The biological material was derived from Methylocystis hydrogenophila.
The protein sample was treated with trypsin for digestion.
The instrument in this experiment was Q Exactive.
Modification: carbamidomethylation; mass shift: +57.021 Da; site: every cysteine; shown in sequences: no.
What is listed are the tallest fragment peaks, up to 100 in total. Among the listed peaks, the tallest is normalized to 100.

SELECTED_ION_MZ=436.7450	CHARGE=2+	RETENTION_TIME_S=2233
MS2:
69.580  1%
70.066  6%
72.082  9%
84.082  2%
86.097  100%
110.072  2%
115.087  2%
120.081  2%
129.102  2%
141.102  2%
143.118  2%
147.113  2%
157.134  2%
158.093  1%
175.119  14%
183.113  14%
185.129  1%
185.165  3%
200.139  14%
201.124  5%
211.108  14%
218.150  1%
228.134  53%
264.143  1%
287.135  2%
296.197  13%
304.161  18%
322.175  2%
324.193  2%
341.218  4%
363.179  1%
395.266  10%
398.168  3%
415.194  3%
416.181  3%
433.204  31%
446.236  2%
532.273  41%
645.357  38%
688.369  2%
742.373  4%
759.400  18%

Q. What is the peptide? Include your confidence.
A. LNIVEER
Probability: 99%

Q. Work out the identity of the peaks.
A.
ion	m/z
immonium L/I	86.097
b2	228.134
y4	532.273
y5	645.357
y3	433.204
y2	304.161
y6	759.400
a2	200.139
b2-NH3	211.108
y1	175.119
immonium V	72.082
y6-NH3	742.373
b3	341.218
y3-H2O	415.194
y3-NH3	416.181
y2-NH3	287.135
b3-NH3	324.193
y1-NH3	158.093

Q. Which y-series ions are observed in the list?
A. y1, y2, y3, y4, y5 and y6.

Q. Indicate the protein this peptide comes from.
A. Protein translocase subunit SecD (secD, A0A9W6GVZ2, Methylocystis echinoides), residues 347 to 353 (shared; other genes: 1).

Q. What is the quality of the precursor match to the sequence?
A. The error is -1.0 ppm, given a calculated m/z of 436.7454.

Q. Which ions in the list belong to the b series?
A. b2 and b3.